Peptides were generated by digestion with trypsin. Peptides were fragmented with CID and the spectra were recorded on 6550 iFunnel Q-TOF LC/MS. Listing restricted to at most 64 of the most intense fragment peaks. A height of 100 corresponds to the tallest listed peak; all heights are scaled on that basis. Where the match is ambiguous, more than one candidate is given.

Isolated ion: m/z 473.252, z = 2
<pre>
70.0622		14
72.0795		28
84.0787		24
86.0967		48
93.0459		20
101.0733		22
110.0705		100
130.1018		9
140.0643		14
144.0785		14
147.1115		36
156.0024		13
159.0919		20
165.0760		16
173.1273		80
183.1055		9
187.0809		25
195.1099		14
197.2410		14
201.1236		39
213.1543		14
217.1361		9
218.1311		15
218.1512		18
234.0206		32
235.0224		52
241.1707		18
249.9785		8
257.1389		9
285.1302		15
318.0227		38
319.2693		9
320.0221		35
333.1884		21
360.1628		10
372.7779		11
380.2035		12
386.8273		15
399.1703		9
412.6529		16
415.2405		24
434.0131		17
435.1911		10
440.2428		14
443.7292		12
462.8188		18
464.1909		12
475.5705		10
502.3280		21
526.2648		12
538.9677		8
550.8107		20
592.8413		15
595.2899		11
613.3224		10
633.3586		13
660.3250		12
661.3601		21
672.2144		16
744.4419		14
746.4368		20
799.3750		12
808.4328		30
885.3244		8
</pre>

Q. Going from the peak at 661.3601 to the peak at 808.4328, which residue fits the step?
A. Gap: 147.0727 | Match: phenylalanine (F) | Residue mass: 147.0684

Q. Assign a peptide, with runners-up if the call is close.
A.
  HFLQSWK | 90%

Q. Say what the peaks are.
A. y1+ at 147.11, y2+ at 333.19, y5+ at 661.36, y6+ at 808.43, b2+ at 285.13, b4+ at 526.26, b6+ at 799.38, b3-H2O+ at 380.20, b5-H2O+ at 595.29, a2+ at 257.14, immonium K-NH3 at 84.08, immonium L/I at 86.10, immonium H at 110.07, immonium W at 159.09

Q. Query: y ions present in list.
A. y1, y2, y5 and y6.